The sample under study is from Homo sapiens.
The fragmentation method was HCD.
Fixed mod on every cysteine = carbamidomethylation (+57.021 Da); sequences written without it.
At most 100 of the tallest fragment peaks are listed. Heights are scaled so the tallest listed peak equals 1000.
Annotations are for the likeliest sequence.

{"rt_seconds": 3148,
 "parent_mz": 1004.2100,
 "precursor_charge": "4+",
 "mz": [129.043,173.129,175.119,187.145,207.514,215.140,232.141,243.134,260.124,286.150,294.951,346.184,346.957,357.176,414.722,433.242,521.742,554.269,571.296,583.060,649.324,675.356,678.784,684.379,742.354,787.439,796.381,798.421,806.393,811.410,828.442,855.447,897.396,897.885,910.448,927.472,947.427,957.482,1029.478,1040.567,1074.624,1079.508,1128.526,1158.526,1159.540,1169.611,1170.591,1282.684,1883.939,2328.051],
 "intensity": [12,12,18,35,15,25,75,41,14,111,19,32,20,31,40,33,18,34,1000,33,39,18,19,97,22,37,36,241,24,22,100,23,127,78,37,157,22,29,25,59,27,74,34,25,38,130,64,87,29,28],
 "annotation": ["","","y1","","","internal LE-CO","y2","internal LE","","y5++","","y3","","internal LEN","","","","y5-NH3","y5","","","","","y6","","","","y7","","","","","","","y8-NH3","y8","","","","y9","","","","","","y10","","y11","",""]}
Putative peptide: [Carbamyl]-HNNDTFHFLKCCNTTKCNEGPILELENLPQNGR
Assignment confidence: 0.90
Alternative assignments: nothing close
Modifications: carbamylation on the N-terminus
Monoisotopic mass: 4012.8367 Da
Precursor error: -6.4 ppm
Intensity explained: 65%
Protein: Urokinase plasminogen activator surface receptor (PLAUR, Q03405)
Precursor neutral mass: 4012.811 Da